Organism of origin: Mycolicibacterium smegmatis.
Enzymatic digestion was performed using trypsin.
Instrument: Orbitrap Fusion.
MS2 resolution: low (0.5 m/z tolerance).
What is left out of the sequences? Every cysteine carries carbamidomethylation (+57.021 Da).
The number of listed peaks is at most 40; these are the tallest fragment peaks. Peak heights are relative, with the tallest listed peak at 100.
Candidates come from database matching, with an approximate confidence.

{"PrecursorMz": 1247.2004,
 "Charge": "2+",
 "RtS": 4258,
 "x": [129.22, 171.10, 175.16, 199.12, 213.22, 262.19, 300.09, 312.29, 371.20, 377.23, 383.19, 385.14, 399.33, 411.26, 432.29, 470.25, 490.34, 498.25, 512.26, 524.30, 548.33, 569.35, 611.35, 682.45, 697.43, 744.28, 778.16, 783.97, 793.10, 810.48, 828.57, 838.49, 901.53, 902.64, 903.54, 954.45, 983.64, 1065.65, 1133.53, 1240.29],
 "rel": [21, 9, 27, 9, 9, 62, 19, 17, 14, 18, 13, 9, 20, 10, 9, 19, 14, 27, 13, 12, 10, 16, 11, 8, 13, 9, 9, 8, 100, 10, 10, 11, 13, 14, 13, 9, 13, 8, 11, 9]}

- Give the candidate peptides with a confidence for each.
  GELVVIVAGAPPGTVGSTNLIHVHR - very strong

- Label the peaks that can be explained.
  y1+ = 175.16; y2+ = 312.29; y3+ = 411.26; y4+ = 548.33; y10+ = 1133.53; y15++ = 793.10; y16++ = 828.57; b3+ = 300.09; b4+ = 399.33; b5+ = 498.25; b6+ = 611.35; b9+ = 838.49; a4+ = 371.20; a5+ = 470.25; a7+ = 682.45; a9+ = 810.48